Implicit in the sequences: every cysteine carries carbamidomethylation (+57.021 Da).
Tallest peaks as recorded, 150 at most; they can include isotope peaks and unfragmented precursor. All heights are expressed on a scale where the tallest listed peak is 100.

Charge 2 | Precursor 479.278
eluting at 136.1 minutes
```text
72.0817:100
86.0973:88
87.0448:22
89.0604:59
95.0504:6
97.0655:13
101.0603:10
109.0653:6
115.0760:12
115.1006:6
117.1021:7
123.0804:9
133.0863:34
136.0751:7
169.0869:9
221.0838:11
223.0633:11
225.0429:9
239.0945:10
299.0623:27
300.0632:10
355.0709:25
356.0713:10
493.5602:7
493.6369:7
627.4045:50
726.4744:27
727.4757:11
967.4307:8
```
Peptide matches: {"TQTLPNRK": "toss-up"}
Measured neutral mass: 956.541 Da
Explained peaks: immonium L/I (86.0973) | y5 (627.4045)

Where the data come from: Organism(s): Homo sapiens. Human articular cartilage from osteoarthritis patients with or without type 2 diabetes was profiled to find protein (and lipid) differences linked to the metabolic osteoarthritis/diabetes phenotype. The proteomic part uses label-free shotgun LC-MS/MS of cartilage digests. Conditions of this sample: material: cartilage; clinical group: osteoarthritis. enzyme=trypsin. The fragmentation method was HCD, and the measurements were made on Q Exactive.